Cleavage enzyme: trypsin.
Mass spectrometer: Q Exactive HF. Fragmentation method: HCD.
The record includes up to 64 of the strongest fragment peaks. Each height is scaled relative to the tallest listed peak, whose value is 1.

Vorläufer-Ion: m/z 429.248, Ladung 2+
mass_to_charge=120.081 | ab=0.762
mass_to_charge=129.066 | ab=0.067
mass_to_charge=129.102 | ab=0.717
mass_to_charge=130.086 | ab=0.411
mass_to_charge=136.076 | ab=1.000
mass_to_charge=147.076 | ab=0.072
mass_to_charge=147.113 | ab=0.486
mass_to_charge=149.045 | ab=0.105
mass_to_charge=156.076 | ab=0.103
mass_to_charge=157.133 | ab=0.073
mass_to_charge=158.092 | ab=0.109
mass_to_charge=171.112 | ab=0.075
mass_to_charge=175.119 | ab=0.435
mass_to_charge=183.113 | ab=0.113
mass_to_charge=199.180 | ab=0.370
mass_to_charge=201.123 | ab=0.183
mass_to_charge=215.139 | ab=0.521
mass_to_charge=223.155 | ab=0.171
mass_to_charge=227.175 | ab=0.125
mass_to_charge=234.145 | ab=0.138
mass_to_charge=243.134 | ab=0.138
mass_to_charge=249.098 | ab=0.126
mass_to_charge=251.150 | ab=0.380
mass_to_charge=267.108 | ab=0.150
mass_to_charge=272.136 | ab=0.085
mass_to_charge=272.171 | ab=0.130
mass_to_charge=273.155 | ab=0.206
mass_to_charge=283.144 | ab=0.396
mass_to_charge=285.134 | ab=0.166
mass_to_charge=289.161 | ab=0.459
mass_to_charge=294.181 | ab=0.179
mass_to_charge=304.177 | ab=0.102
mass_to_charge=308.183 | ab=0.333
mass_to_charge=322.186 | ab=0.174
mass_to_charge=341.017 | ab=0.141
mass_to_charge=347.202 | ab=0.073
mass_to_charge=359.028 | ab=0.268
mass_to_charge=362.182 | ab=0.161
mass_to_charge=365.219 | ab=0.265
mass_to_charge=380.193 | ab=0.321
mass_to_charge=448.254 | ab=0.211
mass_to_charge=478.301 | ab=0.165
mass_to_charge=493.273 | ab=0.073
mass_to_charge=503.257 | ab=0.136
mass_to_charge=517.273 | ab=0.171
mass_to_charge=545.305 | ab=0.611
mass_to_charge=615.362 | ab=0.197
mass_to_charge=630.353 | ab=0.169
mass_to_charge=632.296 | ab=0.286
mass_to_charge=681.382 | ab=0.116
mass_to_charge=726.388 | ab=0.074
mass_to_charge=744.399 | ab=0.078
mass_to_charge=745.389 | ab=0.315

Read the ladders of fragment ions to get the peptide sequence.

The precursor ion at m/z 429.248 carries charge 2+, so its neutral mass is 856.481 Da.

y series, read from the C-terminus, beginning at water plus a proton (19.018):
y1 147.113: +128.095 = K
y2 294.181: +147.068 = F
y3 365.219: +71.038 = A
y4 478.301: +113.082 = L/I
y5 615.362: +137.061 = H
y6 744.399: +129.037 = E
Mass difference, last y ion to MH+: 113.09 = L/I

b series, read from the N-terminus, starting from a proton (1.007):
b2 243.134: +242.127 = a mass that would fit E + L/I, or K + N
b3 380.193: +137.059 = H
b4 493.273: +113.080 = L/I
Mass difference, last b ion to MH+ minus H2O: 346.21 = an unresolved gap

Calculated mass 856.481 Da; matched peptide LEHLAFK. Telling L from I takes more than these masses.

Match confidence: firm, 99%
Assigned peaks:
y1 147.113
y2 294.181
y3 365.219
y4 478.301
y5 615.362
y5^2+ 308.183
y6 744.399
b2 243.134
b3 380.193
b4 493.273
y1-H2O 129.102
y1-NH3 130.086
y6-H2O 726.388
b3-H2O 362.182
a2 215.139
internal HLA 322.186
imm(F) 120.081